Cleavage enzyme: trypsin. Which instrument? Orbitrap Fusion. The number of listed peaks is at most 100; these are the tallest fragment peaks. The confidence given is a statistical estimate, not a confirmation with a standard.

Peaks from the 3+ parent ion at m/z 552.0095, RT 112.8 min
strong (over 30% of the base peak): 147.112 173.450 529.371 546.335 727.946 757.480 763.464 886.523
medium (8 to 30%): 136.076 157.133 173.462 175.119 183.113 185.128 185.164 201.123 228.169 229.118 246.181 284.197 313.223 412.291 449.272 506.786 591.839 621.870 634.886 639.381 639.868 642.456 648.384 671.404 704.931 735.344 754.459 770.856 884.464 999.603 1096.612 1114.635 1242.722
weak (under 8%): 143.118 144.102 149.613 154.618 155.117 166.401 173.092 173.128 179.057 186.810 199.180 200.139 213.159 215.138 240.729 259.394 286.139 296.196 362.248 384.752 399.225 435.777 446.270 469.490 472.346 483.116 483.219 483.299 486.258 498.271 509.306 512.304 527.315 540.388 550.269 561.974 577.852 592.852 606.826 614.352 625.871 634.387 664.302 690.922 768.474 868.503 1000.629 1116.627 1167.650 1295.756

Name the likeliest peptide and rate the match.
KAIVKDLEDLGLLVK
Estimated confidence: confident

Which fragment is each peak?
y1 (147.112); int. AI-CO (157.133); b2-NH3 (183.113); int. AI (185.128); int. IV-CO (185.164); b2 (200.139); int. DL-CO (201.123); int. IV (213.159); y4-NH3++ (228.169); int. DL (229.118); y2 (246.181); int. AIV (284.197); int. DLG (286.139); b3-NH3 (296.196); b3 (313.223); b7++ (384.752); int. DLGL (399.225); b4 (412.291); b8++ (449.272); y4 (472.346); int. KDLE (486.258); b9-NH3++ (498.271); b9++ (506.786); y5 (529.371); b5 (540.388); precursor-NH3+++ (546.335); b11++ (591.839); y11++ (621.870); b12-H2O++ (639.381); b12-NH3++ (639.868); y6 (642.456); b12++ (648.384); y12++ (671.404); b13++ (704.931); y13++ (727.946); b14++ (754.459); y7 (757.480); y14++ (763.464); y8-H2O (868.503); y8 (886.523); y9 (999.603); y10-H2O (1096.612); y10 (1114.635); y11 (1242.722); b12 (1295.756)

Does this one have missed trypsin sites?
2 altogether: after K1 and K5.

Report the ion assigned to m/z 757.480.
The ion y7 gives the peak at m/z 757.480; it corresponds to the last 7 residues (DLGLLVK), charge 1+.

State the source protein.
Valine--tRNA ligase (valS, C0D147, [Clostridium] asparagiforme), residues 320 to 334.